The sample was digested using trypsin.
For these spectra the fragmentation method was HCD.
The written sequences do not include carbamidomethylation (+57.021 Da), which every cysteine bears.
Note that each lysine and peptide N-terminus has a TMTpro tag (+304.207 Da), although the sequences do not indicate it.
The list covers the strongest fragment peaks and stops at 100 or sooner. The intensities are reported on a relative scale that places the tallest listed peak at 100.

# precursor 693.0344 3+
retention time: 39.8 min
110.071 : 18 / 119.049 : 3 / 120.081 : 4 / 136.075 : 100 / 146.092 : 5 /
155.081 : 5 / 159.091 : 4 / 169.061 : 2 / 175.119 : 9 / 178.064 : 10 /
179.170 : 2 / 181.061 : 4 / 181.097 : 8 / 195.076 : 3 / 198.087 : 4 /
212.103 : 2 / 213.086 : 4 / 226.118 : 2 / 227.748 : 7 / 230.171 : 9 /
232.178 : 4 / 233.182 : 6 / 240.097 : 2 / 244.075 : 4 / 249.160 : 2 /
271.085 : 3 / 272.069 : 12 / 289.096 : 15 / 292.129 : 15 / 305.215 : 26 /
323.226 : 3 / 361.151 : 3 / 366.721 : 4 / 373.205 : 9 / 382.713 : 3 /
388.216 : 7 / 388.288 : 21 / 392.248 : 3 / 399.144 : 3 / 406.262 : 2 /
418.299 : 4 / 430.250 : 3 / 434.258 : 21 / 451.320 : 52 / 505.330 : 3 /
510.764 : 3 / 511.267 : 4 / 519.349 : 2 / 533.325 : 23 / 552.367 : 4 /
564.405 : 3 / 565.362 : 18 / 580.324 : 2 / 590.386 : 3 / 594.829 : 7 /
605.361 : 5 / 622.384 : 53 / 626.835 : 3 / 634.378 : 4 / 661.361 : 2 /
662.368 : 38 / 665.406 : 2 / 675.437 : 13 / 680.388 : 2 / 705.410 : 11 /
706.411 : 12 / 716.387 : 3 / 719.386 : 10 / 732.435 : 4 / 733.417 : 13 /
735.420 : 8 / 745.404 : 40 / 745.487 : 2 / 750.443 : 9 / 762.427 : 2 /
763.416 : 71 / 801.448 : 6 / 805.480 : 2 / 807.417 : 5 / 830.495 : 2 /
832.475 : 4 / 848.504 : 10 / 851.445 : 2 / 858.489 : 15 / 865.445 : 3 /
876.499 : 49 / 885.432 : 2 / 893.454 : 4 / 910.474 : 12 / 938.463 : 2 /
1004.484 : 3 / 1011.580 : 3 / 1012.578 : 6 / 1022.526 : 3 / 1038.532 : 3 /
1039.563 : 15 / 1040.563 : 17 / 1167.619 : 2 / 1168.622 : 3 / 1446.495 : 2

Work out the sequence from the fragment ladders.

For precursor m/z 693.0344 and charge 3+: neutral mass 2076.081 Da.

For the y series, read from the C-terminus and start from water plus a proton (19.018):
y1 451.320: +432.302 = K(+304.21)
y2 565.362: +114.042 = N
y3 622.384: +57.022 = G
y4 750.443: +128.059 = Q
y5 910.474: +160.031 = C(+57.02)
y6 1038.532: +128.058 = Q
MH+ minus the last y ion: 1038.56 = a gap, left open

b ions: N-terminus first, starting mass one proton (1.007):
b1 434.258: +433.251 = E with the terminal +304.21
b2 533.325: +99.067 = V
b3 662.368: +129.043 = E
b4 763.416: +101.048 = T
b5 876.499: +113.083 = L/I
b6 1039.563: +163.064 = Y
b7 1167.619: +128.056 = Q

The spectrum is assigned to EVETLYQCQGNK, calculated mass 2076.081 Da. Telling L from I takes more than these masses.

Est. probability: 99%
Peak assignments: 136.075 immonium Y | 763.416 b4 | 622.384 y3 | 451.320 y1 | 876.499 b5 | 745.404 b4-H2O | 662.368 b3 | 305.215 intact tag | 533.325 b2 | 434.258 b1 | 565.362 y2 | 1040.563 b6 isotope | 289.096 internal-QC | 858.489 b5-H2O | 292.129 internal-YQ | 1039.563 b6 | 733.417 y4-NH3 | 910.474 y5 | 848.504 a5 | 750.443 y4 | 735.420 a4 | 605.361 y3-NH3 | 893.454 y5-NH3 | 732.435 y4-H2O | 634.378 a3 | 1038.532 y6 | 505.330 a2 | 406.262 a1 | 1167.619 b7